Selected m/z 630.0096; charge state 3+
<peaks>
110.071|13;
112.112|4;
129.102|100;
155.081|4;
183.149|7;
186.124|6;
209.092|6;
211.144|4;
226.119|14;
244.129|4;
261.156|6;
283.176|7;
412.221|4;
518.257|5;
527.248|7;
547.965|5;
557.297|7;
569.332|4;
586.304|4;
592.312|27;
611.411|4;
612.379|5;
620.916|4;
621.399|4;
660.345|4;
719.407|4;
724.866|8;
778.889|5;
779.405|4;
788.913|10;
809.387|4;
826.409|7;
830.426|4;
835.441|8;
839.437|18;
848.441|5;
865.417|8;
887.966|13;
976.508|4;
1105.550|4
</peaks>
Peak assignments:
- a2+, 183.15
- b2+, 211.14
- internal-PTKET, 557.30
- b5+, 569.33
- y15+++, 592.31
- y11++, 660.35
- y6+, 719.41
- y12++, 724.87
- y13++, 788.91
- b14++, 835.44
- y14++, 839.44
- y7+, 848.44
- y15++, 887.97
- y8+, 976.51
- y9+, 1105.55
Potential peptides:
- LPTKETIEQEKRSEIS (0.99)
Precursor mass error: +6.4 ppm
Backbone bonds with an ion: 10 of 15
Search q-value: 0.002
Protein: Thymosin beta-10 (TMSB10, P63313)
Organism: Homo sapiens
Observed mass: 1887.007 Da
Order not shown by the fragments: T6-I7, K11-E14, I15-S16

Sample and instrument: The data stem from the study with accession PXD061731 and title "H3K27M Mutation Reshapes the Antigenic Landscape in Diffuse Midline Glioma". The biological source of the sample is Homo sapiens. Recorded for this sample: strain: BT245; material: cells; genotype: H3K27M knockout (mutant H3F3A allele disrupted); health: diffuse midline glioma, H3K27-altered; treatment: untreated; medium: tumour stem medium; extract: HLA class I immunoprecipitation (W6/32). Data were acquired on peptides that had not been treated with a protease. Instrument: Orbitrap Exploris 480; fragmentation: HCD.